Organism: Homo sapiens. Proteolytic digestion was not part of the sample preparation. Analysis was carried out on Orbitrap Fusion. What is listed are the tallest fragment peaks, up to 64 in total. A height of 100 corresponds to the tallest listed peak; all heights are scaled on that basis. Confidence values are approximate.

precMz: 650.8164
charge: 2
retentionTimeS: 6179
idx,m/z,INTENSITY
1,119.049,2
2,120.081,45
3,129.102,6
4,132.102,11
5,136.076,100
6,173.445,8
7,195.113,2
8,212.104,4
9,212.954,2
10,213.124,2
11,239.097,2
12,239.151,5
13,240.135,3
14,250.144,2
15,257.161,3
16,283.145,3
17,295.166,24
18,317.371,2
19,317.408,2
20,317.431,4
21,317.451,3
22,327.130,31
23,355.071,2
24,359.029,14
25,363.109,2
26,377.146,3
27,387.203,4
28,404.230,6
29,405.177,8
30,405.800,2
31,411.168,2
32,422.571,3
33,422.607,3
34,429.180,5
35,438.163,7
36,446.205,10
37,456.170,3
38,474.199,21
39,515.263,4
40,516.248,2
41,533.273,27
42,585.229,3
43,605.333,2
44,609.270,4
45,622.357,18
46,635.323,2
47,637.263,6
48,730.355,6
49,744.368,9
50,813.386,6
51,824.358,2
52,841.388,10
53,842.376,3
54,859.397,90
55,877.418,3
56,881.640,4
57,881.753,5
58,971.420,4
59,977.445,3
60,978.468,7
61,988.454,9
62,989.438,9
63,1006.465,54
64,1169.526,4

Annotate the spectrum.
132.10 (y1 +L), 295.17 (y2 +Y), 257.16 (b2 +KQ), 404.23 (b3 +F), 533.27 (b4 +E), 744.37 (b6 +PN), 859.40 (b7 +D), 1006.47 (b8 +F), 1169.53 (b9 +Y), 239.15 (b2-H2O), 240.14 (b2-NH3), 387.20 (b3-NH3), 515.26 (b4-H2O), 516.25 (b4-NH3), 841.39 (b7-H2O), 842.38 (b7-NH3), 988.45 (b8-H2O), 989.44 (b8-NH3), 978.47 (a8), 212.10 (internal-PN), 327.13 (internal-PND), 377.15 (internal-NDF), 405.18 (internal-QFE), 456.17 (internal-EPND), 474.20 (internal-PNDF), 637.26 (internal-PNDFY), 120.08 (immonium F), 136.08 (immonium Y)

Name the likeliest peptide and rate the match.
KQFEPNDFYL
Estimated probability: 99%

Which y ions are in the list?
y1 and y2.

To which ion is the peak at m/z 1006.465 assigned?
The peak at m/z 1006.465 is the ion b8, which here means the first 8 residues (KQFEPNDF), charge 1+.